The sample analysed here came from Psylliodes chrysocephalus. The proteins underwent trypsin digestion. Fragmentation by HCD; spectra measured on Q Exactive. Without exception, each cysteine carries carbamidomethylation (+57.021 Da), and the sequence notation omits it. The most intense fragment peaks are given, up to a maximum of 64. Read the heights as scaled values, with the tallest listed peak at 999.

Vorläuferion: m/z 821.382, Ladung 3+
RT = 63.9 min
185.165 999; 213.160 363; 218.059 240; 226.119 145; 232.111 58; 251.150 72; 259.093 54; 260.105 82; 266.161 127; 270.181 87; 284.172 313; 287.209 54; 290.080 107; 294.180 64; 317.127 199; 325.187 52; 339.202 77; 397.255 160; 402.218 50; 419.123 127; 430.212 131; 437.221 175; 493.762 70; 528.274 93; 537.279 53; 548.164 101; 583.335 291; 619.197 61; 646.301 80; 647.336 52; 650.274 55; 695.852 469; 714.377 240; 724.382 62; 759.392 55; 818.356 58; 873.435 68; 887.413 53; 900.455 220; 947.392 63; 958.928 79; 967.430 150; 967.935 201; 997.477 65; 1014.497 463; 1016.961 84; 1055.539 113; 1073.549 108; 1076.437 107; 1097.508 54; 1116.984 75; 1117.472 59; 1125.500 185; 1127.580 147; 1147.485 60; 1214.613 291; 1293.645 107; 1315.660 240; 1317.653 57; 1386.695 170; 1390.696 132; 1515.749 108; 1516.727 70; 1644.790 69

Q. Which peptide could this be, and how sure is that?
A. LVGCVCEEEATSINWMWLHK
Confidence: almost certain

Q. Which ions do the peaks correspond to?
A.
ion	m/z
y(2)	284.172
y(3)	397.255
y(4)	583.335
y(5)	714.377
y(6)	900.455
y(7)	1014.497
y(8)	1127.580
y(9)	1214.613
y(10)	1315.660
y(11)	1386.695
y(12)	1515.749
y(13)	1644.790
y(14)^2+	887.413
y(15)^2+	967.430
y(16)^2+	1016.961
y(18)^2+	1125.500
b(2)	213.160
b(3)	270.181
b(4)	430.212
b(7)	818.356
b(8)	947.392
b(9)	1076.437
b(10)	1147.485
y(2)-18	266.161
y(7)-17	997.477
y(15)-17^2+	958.928
y(18)-17^2+	1116.984
a(2)	185.165
a(4)	402.218
internal-GC	218.059
internal-CV-28	232.111
internal-LH	251.150
internal-EE	259.093
internal-CV	260.105
internal-CE	290.080
internal-VGC	317.127
internal-CEE	419.123
internal-CEEE	548.164
y(15)^2+ isotope	967.935